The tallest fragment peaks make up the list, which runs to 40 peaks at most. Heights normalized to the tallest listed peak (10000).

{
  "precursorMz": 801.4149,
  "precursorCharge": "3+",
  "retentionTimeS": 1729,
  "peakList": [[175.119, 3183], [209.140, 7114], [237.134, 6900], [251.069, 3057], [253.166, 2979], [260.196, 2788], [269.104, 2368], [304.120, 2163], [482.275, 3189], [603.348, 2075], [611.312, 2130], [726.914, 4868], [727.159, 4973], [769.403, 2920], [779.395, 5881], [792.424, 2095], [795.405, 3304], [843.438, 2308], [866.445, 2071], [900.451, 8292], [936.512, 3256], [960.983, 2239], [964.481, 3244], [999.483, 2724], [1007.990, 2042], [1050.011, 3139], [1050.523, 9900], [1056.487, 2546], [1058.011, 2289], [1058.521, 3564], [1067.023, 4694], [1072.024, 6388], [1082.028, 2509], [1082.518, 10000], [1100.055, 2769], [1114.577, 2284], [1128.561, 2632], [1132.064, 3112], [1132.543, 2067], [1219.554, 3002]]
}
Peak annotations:
175.119 → b3-18(2+)
253.166 → b2-17
260.196 → y2
482.275 → b4
603.348 → y5
611.312 → b5
769.403 → b14(2+)
795.405 → precursor-18(3+)
900.451 → b16(2+)
960.983 → y17(2+)
964.481 → b17(2+)
999.483 → b18-17(2+)
1007.990 → b18(2+)
1058.011 → y19-18(2+)
1058.521 → y19-17(2+)
1067.023 → y19(2+)
1072.024 → b19(2+)
1128.561 → b20(2+)
Proposed peptide: LRPDELPDRSAVTSFDQSQLK
Match probability: 90%
Modified residues: none; Calculated mass: 2401.2238 Da; Precursor mass error: -0.4 ppm; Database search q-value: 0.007; Cleavage: one end was not made by the enzyme

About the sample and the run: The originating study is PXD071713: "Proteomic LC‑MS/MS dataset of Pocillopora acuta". The sample under study is from Pocillopora acuta. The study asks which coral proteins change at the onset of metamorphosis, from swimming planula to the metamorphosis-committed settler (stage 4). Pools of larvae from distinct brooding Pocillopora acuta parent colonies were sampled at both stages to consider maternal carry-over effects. Conditions of this sample: material: whole larvae (pool of 10); time: planula larva. The proteins underwent trypsin digestion. Fragmentation: HCD; instrument: Q Exactive HF.